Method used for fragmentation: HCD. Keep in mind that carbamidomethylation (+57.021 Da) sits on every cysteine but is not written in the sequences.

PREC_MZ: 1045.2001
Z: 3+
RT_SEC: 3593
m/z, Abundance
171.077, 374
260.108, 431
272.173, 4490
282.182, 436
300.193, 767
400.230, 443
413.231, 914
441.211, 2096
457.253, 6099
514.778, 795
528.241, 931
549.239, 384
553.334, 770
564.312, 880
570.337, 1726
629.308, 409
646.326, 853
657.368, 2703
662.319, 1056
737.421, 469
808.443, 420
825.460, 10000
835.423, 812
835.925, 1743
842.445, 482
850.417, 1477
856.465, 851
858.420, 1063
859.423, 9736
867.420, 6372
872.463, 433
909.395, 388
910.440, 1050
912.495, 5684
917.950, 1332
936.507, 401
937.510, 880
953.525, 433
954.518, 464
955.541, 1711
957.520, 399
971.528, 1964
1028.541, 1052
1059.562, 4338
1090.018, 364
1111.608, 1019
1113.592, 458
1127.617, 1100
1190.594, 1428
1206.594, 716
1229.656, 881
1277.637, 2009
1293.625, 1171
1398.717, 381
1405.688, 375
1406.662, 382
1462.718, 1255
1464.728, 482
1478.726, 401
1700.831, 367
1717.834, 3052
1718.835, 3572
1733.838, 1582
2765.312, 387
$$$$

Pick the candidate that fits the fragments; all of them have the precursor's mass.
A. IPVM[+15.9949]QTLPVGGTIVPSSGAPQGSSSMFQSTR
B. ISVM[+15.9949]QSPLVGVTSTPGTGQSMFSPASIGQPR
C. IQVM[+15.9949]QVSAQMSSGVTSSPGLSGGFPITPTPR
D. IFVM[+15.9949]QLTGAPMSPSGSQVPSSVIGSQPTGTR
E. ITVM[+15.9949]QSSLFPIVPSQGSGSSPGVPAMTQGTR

Candidate B, ISVM[+15.9949]QSPLVGVTSTPGTGQSMFSPASIGQPR. A count of matched b and y ions gives 1 for A, 21 for B, 2 for C, 0 for D and 0 for E.

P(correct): 99%
Explained peaks:
y2	272.173
b3-H2O	282.182
b3	300.193
y3	400.230
y8++	413.231
int PGTGQ	441.211
y4	457.253
int PGTGQS	528.241
y5	570.337
y6	657.368
b6	662.319
y8-NH3	808.443
y8	825.460
y17-H2O++	850.417
y17++	859.423
b8	872.463
y9	912.495
b9-H2O	953.525
b9	971.528
b10	1028.541
y10	1059.562
b11	1127.617
y11	1190.594
y12	1277.637
b14-H2O	1398.717
y13	1405.688
y14	1462.718
y17-NH3	1700.831
y17	1717.834
y17 iso1	1718.835